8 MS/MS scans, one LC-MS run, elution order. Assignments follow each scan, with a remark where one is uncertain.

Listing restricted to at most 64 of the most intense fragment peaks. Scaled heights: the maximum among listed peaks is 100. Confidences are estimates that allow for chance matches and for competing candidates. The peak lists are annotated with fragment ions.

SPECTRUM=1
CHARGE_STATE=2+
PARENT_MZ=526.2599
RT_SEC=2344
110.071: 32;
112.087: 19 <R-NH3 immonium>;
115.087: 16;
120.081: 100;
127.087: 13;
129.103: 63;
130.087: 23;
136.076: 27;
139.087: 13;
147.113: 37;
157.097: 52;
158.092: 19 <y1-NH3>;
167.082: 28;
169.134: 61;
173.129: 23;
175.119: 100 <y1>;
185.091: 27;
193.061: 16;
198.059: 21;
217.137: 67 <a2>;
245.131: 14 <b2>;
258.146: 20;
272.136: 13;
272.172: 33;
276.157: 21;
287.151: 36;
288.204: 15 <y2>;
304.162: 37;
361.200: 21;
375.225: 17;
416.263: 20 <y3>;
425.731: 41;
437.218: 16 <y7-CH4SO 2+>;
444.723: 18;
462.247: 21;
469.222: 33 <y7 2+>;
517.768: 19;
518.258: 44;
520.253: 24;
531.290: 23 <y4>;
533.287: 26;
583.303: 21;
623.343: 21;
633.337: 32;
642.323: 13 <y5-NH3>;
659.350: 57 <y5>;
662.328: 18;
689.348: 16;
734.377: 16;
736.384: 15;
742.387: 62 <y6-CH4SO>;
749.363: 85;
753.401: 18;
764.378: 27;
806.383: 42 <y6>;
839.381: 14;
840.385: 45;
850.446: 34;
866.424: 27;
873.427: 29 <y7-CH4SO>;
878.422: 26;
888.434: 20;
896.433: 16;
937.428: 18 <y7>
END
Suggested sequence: IMM[Oxidation]QDQLR picked at isotope +1 [99%]
Mods: oxidation on M3
Backbone bonds with an ion: 7 of 7
Taxon: Bombyx mori
Neutral mass: 1050.505 Da (M+1 peak)

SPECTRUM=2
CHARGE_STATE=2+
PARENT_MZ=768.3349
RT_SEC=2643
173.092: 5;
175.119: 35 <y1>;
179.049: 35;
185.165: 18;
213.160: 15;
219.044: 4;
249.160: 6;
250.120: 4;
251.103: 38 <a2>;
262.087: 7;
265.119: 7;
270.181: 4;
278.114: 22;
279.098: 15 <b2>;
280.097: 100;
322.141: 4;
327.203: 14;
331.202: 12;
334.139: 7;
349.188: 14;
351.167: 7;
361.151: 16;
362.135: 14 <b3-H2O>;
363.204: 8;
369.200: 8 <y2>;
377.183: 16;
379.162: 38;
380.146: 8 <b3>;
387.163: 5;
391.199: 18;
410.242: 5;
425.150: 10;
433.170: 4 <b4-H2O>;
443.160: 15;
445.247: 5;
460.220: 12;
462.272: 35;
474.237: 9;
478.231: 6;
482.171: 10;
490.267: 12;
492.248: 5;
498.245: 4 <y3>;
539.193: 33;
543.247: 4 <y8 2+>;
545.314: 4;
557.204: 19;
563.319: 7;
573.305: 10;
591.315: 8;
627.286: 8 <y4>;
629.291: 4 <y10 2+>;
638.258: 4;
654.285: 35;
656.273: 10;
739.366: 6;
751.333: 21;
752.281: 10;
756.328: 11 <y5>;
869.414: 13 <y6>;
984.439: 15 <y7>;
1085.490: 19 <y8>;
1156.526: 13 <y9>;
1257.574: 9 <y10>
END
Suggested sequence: DYTATDLEEEH[Carbamidomethyl]R [75%]
Neutral mass: 1534.655 Da

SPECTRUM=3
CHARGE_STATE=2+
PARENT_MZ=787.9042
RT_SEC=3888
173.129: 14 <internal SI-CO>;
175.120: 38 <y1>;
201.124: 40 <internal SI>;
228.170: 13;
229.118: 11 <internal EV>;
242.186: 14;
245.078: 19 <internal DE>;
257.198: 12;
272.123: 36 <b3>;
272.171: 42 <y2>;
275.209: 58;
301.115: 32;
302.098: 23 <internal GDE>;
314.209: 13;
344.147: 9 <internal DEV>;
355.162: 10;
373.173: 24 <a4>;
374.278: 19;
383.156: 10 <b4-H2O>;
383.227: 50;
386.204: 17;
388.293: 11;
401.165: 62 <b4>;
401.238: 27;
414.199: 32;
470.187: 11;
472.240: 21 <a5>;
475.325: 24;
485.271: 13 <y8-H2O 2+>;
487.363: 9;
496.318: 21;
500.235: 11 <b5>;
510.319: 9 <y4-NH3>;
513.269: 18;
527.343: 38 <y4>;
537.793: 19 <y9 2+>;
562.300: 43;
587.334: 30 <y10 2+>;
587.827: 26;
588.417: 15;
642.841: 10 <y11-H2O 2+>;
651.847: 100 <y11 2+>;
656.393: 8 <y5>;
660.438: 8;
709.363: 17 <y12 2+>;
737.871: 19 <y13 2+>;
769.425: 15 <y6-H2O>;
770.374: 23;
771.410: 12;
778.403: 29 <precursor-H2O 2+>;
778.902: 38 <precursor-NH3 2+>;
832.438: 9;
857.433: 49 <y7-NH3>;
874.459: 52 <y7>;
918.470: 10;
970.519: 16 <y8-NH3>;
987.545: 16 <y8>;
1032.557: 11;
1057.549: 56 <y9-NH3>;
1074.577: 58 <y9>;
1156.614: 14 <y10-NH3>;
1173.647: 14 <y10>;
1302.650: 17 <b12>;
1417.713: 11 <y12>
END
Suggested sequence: VGDEVSISMEVRPR picked at isotope +1 [99%]
Mods: none
Backbone bonds with an ion: 11 of 13
Taxon: Bombyx mori
Neutral mass: 1573.794 Da (M+1 peak)

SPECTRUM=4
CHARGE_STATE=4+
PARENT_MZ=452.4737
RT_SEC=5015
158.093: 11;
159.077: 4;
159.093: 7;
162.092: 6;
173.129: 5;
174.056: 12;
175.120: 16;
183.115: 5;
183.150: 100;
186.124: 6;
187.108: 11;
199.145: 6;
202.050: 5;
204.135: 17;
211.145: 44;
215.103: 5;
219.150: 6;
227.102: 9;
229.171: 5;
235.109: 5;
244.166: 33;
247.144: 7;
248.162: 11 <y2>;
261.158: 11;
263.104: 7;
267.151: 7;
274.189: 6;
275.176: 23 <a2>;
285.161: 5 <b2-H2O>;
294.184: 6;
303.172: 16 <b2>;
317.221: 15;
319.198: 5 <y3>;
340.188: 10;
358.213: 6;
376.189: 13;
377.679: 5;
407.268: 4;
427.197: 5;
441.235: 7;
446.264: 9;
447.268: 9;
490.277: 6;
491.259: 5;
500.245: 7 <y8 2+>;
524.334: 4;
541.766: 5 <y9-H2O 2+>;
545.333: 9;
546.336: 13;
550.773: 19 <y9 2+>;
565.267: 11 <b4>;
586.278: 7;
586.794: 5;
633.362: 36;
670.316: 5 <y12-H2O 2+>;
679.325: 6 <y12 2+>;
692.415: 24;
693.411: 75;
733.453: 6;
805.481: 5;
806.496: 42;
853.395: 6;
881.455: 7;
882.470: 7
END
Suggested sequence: [Acetyl]-LFFDAATEEREHATK [35%]
Neutral mass: 1805.866 Da

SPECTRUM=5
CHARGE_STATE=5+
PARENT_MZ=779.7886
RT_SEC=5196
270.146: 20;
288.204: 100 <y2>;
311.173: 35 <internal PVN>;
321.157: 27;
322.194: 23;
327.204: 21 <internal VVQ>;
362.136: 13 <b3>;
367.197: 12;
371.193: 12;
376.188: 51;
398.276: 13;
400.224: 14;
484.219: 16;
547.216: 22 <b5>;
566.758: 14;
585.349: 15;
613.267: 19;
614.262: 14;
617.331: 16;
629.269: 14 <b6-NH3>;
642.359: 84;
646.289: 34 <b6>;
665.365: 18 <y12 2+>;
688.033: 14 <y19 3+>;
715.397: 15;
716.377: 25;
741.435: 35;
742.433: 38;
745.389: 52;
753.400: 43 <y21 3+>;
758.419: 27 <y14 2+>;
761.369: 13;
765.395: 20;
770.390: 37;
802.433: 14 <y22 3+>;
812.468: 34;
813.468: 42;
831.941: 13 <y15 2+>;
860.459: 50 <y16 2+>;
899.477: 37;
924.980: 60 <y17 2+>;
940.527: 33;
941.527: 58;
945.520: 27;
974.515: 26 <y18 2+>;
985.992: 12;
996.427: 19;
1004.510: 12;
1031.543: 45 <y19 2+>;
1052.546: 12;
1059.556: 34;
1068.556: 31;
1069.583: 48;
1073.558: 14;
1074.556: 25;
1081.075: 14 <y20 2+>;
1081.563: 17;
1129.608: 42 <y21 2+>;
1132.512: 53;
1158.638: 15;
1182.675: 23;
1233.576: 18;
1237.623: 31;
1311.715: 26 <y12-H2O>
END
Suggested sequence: VDM[Oxidation]QGVVQDQGTTNFPVNVEGFSVHASVHAARPDLR picked at isotope +1 [85%]
Mods: oxidation on M3
Backbone bonds with an ion: 14 of 35
Neutral mass: 3893.907 Da (M+1 peak)

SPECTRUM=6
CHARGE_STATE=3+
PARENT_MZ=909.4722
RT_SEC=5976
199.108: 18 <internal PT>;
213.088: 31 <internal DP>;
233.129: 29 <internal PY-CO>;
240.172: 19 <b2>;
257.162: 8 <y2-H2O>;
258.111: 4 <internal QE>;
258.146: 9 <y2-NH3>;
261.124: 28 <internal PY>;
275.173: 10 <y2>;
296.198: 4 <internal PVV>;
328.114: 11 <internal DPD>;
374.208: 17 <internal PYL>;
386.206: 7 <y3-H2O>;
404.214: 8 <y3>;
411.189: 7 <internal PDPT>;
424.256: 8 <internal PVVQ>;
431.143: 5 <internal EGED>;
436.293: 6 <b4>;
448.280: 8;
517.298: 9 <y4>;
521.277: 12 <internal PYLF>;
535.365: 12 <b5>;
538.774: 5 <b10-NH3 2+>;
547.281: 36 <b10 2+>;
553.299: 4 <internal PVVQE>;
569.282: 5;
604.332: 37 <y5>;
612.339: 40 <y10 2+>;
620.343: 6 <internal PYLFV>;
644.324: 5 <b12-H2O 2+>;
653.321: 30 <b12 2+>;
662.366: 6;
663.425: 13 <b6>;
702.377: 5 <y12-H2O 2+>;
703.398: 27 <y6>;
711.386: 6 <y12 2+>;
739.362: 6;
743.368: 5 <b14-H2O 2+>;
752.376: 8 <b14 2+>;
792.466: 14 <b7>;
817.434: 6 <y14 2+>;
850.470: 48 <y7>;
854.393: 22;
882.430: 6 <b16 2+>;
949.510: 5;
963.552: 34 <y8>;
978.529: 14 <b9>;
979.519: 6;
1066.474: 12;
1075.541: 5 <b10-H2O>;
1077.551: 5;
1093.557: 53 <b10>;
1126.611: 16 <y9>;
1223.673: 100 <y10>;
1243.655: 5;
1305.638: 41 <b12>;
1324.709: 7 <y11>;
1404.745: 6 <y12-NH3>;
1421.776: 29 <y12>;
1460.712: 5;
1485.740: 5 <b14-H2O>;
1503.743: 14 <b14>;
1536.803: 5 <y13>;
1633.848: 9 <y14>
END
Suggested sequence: PK[Methyl]PVVQEGEDPDPTPYLFVSLEQK [90%]
Mods: methylation on K2
Backbone bonds with an ion: 19 of 23
Neutral mass: 2725.395 Da

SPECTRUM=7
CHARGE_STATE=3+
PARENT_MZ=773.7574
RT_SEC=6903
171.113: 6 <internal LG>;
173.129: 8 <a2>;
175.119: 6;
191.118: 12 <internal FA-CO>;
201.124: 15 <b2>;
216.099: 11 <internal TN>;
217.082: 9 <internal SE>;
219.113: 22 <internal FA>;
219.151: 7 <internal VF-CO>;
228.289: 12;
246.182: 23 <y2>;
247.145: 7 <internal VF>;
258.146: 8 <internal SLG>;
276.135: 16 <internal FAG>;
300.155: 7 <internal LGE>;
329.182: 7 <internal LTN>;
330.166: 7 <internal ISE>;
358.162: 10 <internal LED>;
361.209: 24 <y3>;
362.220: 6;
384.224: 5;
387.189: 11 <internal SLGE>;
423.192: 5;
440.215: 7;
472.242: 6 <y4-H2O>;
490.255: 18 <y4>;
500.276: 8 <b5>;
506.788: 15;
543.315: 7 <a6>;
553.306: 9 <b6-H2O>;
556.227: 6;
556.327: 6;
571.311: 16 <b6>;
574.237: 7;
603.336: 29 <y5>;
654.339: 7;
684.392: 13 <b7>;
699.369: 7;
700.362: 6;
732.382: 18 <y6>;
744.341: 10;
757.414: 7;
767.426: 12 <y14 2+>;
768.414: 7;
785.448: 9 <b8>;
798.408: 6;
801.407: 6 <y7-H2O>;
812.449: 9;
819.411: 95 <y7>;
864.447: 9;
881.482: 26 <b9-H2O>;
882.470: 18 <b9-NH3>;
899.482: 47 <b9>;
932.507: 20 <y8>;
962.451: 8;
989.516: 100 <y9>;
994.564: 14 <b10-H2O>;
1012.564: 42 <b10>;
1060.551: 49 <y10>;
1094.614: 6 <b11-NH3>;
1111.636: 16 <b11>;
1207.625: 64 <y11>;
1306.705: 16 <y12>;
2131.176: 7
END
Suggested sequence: LSLGEALTNLVFAGISELEDVK picked at isotope +1 [99%]
Mods: none
Backbone bonds with an ion: 17 of 21
Taxon: Bombyx mori
Neutral mass: 2318.250 Da (M+1 peak)

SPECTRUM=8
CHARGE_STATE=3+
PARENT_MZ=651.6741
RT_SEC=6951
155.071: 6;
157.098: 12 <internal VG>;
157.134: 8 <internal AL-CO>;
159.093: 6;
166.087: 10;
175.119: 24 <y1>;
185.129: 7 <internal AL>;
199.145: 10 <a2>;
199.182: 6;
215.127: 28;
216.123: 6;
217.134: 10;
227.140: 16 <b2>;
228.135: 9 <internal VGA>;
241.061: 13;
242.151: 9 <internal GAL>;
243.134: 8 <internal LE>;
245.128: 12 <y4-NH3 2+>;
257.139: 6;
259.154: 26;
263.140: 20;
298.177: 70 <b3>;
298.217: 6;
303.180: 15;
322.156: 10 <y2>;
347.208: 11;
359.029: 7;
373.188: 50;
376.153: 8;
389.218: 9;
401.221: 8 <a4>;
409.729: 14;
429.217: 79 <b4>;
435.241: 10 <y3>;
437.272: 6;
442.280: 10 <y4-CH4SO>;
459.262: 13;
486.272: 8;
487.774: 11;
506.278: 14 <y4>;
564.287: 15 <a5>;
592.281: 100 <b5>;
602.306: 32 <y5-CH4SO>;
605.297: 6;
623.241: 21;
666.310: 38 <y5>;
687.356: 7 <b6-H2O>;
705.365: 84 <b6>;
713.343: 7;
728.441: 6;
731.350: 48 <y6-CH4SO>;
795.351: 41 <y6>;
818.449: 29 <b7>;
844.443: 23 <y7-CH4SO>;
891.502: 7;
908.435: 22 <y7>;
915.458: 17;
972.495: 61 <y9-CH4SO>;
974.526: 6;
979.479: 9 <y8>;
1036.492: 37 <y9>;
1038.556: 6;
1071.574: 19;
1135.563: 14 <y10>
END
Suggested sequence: [Acetyl]-LAAMYLIVGALEC[Carbamidomethyl]ALM[Oxidation]R [85%]
Mods: acetylation on the N-terminus, carbamidomethylation on C13 and oxidation on M16
Backbone bonds with an ion: 15 of 16
Taxon: Bombyx mori
Neutral mass: 1952.000 Da

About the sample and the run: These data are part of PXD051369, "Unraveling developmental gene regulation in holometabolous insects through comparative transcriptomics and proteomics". The biological material was derived from Bombyx mori. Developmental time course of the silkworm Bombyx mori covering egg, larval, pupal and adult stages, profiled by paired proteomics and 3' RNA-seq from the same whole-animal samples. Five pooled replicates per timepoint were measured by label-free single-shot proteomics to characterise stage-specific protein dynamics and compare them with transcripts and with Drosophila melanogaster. Sample details: material: whole animal; time: pupa, day 3 post-pupation; stage: pupa. Digestion: trypsin. The fragmentation method was HCD, and the measurements were made on Orbitrap Exploris 480.